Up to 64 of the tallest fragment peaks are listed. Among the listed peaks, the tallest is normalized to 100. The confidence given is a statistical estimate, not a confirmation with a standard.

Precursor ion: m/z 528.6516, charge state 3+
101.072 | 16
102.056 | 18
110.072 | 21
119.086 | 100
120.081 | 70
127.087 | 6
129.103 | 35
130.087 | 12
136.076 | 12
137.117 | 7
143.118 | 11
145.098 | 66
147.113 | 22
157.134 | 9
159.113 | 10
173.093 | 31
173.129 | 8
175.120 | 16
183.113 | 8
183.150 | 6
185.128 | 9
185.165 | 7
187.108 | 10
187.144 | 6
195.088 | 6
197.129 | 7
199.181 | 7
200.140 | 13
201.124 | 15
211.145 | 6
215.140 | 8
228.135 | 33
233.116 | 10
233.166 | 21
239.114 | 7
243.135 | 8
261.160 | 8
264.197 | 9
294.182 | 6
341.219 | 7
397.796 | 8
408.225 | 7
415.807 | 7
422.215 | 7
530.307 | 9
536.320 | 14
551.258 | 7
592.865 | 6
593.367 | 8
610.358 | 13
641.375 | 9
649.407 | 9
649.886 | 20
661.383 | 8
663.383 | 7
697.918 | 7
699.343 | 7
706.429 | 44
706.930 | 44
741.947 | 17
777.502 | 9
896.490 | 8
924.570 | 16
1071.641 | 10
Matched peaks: {"imm. F": 120.081, "a2": 145.098, "y11^2 isotope": 706.930, "y11^2": 706.429, "y1-18": 129.103, "b2": 173.093, "y1": 147.113, "y10^2": 649.886, "y12^2": 741.947, "y7": 924.570, "y4": 536.320, "y1-17": 130.087, "y8": 1071.641, "y5": 649.407, "y6": 777.502, "y10-17^2": 641.375, "y9^2 isotope": 593.367, "internal LNL": 341.219, "y3": 408.225, "y11-17^2": 697.918, "y2": 294.182, "y9^2": 592.865}
Rank 1: TALNLFFKLKNFK - 99%
Molecular formula: C78H122N18O17
Mass error: +5.9 ppm
Bond coverage: 12 of 12
Species: Homo sapiens
Neutral mass: 1582.933 Da

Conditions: The sample originates from Homo sapiens. Sample details: strain: SH-SY5Y; material: cells; genotype: tetracycline-inducible TrkA expression, induced; treatment: NGF, unstimulated control (SILAC mix); method: Q Exactive, triple SILAC labelling; extract: TrkA interactome pull-down; silac time points: 0, 5, 10 min. Digestion protease: trypsin. Fragmented using HCD.